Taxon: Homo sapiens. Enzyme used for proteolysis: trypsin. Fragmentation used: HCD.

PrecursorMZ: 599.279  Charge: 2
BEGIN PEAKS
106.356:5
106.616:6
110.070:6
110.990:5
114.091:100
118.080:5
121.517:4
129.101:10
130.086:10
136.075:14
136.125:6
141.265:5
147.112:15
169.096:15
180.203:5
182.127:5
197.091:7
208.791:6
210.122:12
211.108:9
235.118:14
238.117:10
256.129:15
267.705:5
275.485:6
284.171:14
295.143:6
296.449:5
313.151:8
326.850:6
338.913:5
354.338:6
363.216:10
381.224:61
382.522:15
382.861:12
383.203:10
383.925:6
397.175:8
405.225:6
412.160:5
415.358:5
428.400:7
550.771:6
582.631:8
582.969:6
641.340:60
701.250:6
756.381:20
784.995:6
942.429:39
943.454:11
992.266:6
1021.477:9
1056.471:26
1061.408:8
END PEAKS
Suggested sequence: [+42.0106]-VNGEDPYPHK, probability 99%
Mods: acetylation on the N-terminus
Elemental formula: C53H76N14O18
Monoisotopic mass: 1196.5462 Da
Share of listed intensity explained: 59%
Bond coverage: 7 of 9
Fragment annotation: 147.112 [y1 +K], 284.171 [y2 +H], 381.224 [y3 +P], 641.340 [y5 +PY], 942.429 [y8 +GED], 1056.471 [y9 +N], 256.129 [b2 +[+42.0106]-VN], 313.151 [b3 +G], 129.101 [y1-H2O], 130.086 [y1-NH3], 363.216 [y3-H2O], 238.117 [b2-H2O], 295.143 [b3-H2O], 114.091 [a1], 235.118 [internal PH], 110.070 [immonium H], 136.075 [immonium Y]